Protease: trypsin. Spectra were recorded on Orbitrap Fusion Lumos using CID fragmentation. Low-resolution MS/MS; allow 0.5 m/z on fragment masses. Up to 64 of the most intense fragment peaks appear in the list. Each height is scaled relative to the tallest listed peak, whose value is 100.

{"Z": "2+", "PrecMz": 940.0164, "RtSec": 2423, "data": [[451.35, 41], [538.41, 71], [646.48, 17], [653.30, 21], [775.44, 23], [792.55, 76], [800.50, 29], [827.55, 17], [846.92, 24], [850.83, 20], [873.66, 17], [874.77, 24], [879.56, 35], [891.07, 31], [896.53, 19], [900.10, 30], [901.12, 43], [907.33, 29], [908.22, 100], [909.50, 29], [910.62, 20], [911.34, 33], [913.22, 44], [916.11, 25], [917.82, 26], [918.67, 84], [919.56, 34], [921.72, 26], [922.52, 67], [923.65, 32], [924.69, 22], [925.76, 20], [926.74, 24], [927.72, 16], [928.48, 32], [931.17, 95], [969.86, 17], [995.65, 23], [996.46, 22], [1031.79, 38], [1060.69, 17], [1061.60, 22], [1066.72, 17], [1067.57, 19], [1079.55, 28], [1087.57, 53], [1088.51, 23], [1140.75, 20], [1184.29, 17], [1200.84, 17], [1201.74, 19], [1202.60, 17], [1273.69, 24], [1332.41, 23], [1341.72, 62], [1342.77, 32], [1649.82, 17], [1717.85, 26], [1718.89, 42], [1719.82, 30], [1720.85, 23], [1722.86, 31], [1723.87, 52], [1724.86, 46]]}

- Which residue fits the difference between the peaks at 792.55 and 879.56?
  Here the gap is 87.01, a match for serine (S) with its residue mass of 87.03.

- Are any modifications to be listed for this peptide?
  Yes; a TMTpro tag on the N-terminus and a TMTpro tag on K12.

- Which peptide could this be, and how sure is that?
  {"[+304.2071]-TSLADSSIFDSK[+304.2071]": 0.99}

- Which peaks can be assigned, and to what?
  p-H2O++: 931.17
b5: 792.55
y2: 538.41
b10: 1341.72
y7: 1087.57
y1: 451.35
b6: 879.56
b10 iso1: 1342.77
y4: 800.50
b8: 1079.55
y9: 1273.69
y7 iso1: 1088.51
b8-H2O: 1061.60
y3: 653.30
y5-NH3: 896.53